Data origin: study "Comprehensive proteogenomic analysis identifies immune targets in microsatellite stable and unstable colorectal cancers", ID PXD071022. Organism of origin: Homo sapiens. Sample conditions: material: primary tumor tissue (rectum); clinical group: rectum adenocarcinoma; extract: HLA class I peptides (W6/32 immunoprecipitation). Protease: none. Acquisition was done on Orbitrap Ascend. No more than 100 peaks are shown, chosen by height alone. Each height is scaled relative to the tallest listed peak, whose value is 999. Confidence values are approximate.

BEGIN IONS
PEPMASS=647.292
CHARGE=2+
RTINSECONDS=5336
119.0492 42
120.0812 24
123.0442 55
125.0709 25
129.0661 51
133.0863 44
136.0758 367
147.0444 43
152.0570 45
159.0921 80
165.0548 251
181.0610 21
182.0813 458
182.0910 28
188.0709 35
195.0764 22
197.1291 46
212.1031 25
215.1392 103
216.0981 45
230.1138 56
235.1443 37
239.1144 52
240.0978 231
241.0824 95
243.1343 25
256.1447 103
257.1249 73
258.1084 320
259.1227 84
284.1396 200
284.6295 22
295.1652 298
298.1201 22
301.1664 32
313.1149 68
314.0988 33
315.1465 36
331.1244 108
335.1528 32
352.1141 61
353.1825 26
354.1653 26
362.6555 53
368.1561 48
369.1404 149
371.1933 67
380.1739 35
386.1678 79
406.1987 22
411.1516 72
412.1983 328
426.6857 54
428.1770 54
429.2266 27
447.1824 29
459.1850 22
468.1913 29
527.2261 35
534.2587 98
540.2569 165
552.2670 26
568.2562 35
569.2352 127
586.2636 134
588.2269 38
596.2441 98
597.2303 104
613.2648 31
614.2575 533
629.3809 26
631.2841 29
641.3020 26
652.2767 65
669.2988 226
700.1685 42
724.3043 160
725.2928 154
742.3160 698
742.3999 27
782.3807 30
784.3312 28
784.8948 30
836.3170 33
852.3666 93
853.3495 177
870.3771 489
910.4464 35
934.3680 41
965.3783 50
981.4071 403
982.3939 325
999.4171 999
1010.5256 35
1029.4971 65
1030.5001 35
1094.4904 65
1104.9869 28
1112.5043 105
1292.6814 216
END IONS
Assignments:
mz,ion
999.42,b(8)+
742.32,b(6)+
614.26,b(5)+
870.38,b(7)+
182.08,y(1)+
981.41,b(8)-H2O+
136.08,imm(Y)
412.20,int(PWQ)
982.39,b(8)-NH3+
258.11,int(QE)
295.17,y(2)+
240.10,int(QE-H2O)
669.30,int(PWQQE)
284.14,int(PW)
853.35,b(7)-NH3+
540.26,int(PWQQ)
724.30,b(6)-H2O+
725.29,b(6)-NH3+
586.26,a(5)+
331.12,b(3)+
1112.50,b(9)+
597.23,b(5)-NH3+
215.14,int(EL-CO)
256.14,int(PW-CO)
534.26,y(4)-H2O+
596.24,b(5)-H2O+
852.37,b(7)-H2O+
159.09,imm(W)
386.17,int(QQE)
257.12,int(QQ)
411.15,b(4)-NH3+
313.11,b(3)-H2O+
371.19,int(QEL)
1094.49,b(9)-H2O+
230.11,int(QE-CO)
428.18,b(4)+
368.16,int(QQE-H2O)
216.10,b(2)+
315.15,int(WQ)
527.23,int(DPWQ)
314.10,b(3)-NH3+
782.38,int(PWQQEL)
353.18,int(QEL-H2O)
552.27,y(4)+
243.13,int(EL)
406.20,y(3)-H2O+
Candidates, best first:
* QSDPWQQELY 99%
Mods: none; Formula: C58H80N14O20; Calculated monoisotopic mass: 1292.5673 Da; Bond coverage: 8 of 9; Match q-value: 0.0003; Protein match: Very long-chain specific acyl-CoA dehydrogenase, mitochondrial (ACADVL, P49748); Taxon: Homo sapiens; Precursor neutral mass: 1292.569 Da; Order taken from the database: Q1-S2